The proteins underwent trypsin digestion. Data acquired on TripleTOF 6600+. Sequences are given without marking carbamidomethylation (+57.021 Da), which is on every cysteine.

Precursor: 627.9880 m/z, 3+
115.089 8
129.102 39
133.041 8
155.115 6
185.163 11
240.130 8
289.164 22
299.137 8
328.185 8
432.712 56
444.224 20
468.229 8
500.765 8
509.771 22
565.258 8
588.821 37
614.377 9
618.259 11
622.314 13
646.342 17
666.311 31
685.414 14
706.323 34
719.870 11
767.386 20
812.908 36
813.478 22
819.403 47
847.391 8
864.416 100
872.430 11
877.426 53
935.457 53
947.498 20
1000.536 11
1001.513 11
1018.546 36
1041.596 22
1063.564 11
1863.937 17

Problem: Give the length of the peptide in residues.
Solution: Its length is 15 residues.

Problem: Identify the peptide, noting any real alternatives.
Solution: {"KEWFDIKAPTTFENR": "99%"}

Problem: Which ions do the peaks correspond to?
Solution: 289.164 [y2]; 666.311 [y5]; 864.416 [y7]; 432.712 [y7++]; 935.457 [y8]; 468.229 [y8++]; 1063.564 [y9]; 588.821 [y10++]; 646.342 [y11++]; 719.870 [y12++]; 812.908 [y13++]; 877.426 [y14++]; 444.224 [b3]; 706.323 [b5]; 819.403 [b6]; 947.498 [b7]; 1018.546 [b8]; 509.771 [b8++]; 847.391 [y7-NH3]; 240.130 [b2-H2O]; 1000.536 [b8-H2O]; 1001.513 [b8-NH3]; 500.765 [b8-H2O++]; 622.314 [parent-NH3+++]

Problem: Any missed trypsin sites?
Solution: Total missed: 2 (after K1 and K7).

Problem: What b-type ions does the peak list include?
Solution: b3, b5, b6, b7 and b8.

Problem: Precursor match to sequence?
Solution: The calculated m/z is 627.9880, so the error is 0.0 ppm.

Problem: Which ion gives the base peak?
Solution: The ion y7 accounts for m/z 864.416: the last 7 residues (PTTFENR), charge 1+.